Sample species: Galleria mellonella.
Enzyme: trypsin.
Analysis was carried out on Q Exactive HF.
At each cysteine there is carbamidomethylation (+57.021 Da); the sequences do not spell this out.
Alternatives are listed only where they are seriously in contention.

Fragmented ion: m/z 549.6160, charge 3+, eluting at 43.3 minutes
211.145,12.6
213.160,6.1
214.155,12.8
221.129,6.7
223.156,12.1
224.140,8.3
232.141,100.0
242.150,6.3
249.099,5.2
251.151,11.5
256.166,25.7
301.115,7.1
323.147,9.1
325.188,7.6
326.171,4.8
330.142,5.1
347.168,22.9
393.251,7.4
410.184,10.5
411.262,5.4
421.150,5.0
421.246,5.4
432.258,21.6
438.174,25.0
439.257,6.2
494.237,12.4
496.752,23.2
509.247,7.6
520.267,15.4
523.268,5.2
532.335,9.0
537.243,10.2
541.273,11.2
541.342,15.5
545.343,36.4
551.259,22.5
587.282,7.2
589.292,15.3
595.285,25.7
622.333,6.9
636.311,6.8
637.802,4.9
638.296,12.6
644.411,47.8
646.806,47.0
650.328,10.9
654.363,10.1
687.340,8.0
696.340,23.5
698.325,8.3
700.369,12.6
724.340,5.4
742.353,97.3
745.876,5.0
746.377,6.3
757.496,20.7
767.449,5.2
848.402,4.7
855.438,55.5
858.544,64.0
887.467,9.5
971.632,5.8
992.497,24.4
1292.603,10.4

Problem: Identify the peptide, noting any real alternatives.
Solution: GVVVN(deam)GQHIFTFDGR, very high, 99%

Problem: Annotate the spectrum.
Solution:
* 232.14 = y2
* 742.35 = y6
* 855.44 = y7
* 646.81 = y11^2
* 595.29 = y5
* 256.17 = b3
* 438.17 = int. N(deam)GQH
* 992.50 = y8
* 696.34 = y12^2
* 496.75 = y8^2
* 347.17 = y3
* 589.29 = y10^2
* 638.30 = y11-NH3^2
* 494.24 = y4
* 223.16 = int. HI-CO
* 251.15 = int. HI
* 1292.60 = y11
* 887.47 = b9-H2O
* 323.15 = int. GQH
* 687.34 = y12-H2O^2
* 301.12 = int. N(deam)GQ
* 746.38 = y13^2+i
* 724.34 = y6-H2O
* 330.14 = y3-NH3
* 745.88 = y13^2
* 637.80 = y11-H2O^2

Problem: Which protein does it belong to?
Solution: Apolipophorin (Q68YP1), residues 954 to 968.

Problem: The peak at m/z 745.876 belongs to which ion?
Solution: m/z 745.876 is y13^2: the last 13 residues (VVNGQHIFTFDGR), charge 2+.

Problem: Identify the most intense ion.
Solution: The ion observed at m/z 232.141 is y2. It represents the last 2 residues (GR), charge 1+.